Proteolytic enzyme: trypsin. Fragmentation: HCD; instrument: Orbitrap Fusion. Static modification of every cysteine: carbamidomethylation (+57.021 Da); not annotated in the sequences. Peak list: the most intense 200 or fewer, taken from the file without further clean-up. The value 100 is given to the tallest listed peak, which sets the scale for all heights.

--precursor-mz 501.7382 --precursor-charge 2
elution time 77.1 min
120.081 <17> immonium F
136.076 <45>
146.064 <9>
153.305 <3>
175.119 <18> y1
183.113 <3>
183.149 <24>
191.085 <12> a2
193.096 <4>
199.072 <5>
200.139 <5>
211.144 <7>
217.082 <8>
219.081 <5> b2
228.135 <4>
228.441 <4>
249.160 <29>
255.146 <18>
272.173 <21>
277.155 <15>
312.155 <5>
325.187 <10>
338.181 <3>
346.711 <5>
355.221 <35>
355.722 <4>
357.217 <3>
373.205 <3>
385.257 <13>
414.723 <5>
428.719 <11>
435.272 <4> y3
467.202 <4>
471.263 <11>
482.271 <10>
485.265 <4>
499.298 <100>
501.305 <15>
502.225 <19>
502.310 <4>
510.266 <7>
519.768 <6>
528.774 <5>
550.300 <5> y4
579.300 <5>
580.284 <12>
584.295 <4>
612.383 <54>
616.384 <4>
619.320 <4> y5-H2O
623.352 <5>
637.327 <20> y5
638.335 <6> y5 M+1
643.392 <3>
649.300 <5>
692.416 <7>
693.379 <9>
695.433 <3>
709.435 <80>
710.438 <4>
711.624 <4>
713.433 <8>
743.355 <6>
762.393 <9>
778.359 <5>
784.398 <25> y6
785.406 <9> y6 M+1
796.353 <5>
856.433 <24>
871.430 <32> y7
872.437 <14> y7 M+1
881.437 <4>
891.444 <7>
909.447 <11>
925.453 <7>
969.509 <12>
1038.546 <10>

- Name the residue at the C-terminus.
  R (arginine).

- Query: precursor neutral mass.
  1001.462 Da, from (m/z − 1.00728) × 2.

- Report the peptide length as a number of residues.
  It has 8 residues.

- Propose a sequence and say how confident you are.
  * MSFSDFLR (99%)